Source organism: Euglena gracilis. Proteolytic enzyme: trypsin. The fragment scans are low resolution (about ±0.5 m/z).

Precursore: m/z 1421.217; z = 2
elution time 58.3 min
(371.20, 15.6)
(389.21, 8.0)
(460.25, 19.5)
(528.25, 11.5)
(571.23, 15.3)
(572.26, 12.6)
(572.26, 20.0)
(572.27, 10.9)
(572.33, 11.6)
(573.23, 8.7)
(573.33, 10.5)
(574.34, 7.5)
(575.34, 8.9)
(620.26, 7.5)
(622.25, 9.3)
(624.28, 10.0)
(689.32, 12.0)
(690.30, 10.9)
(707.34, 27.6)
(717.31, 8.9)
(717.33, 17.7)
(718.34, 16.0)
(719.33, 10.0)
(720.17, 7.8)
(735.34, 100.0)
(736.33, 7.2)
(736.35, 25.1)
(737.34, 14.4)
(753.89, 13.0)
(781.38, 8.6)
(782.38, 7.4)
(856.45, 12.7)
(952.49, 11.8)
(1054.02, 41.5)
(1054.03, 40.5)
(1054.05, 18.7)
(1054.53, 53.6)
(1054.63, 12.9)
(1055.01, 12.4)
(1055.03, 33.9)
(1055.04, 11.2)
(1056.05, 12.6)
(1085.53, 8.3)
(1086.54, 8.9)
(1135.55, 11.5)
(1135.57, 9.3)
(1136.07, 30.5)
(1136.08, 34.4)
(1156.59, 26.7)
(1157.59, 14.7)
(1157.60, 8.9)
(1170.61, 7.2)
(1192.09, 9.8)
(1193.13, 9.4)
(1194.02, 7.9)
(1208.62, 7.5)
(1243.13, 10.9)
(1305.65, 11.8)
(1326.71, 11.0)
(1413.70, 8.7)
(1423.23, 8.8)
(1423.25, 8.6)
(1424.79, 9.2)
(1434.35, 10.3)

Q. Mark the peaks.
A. 371.20 (y3-H2O); 389.21 (y3); 460.25 (y4); 572.26 (b5); 573.33 (y5); 707.34 (a6); 717.33 (b6-H2O); 735.34 (b6); 736.33 (b6 isotope); 856.45 (y8); 1054.53 (y21++); 1085.53 (y10); 1136.07 (y22++); 1156.59 (y11); 1157.59 (y11 isotope); 1192.09 (y23++); 1305.65 (b12); 1326.71 (y13)

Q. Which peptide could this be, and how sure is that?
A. ELDTLYPGGPFDPLGLANDPDALAELK
Certainty: 99%
Next best: none

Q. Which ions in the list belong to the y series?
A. y3, y4, y5, y8, y10, y11, y13, y21, y22 and y23.

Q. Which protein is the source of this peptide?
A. Light harvesting chlorophyll a /b binding protein of PSII (LHCPII, Q39725), residues 272 to 298; the same sequence is also encoded elsewhere (other genes: 3).

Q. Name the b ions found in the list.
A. b5, b6 and b12.

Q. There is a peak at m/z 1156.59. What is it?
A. It is y11 at m/z 1156.59: the last 11 residues (ANDPDALAELK), charge 1+.